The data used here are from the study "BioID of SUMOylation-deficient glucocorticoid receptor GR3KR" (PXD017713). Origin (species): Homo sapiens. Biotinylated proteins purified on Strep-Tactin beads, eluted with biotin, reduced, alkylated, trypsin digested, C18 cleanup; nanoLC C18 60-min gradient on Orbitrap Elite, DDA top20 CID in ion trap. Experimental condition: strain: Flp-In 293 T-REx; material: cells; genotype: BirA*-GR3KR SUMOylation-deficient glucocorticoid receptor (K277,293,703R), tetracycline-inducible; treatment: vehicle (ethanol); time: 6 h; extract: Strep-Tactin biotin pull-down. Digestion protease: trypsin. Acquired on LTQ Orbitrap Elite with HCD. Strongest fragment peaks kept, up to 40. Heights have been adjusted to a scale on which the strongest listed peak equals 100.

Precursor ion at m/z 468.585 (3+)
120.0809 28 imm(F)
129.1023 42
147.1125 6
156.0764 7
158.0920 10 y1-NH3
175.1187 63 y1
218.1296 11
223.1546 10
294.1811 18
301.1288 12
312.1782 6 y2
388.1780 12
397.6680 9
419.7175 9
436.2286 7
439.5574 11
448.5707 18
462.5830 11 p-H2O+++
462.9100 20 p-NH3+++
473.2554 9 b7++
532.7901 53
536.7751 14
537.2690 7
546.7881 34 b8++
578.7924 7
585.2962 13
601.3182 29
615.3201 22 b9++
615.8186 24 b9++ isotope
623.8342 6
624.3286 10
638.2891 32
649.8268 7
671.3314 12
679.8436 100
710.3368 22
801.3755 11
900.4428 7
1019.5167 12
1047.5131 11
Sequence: KFKHFQEFHR
How sure: more likely than not, 70%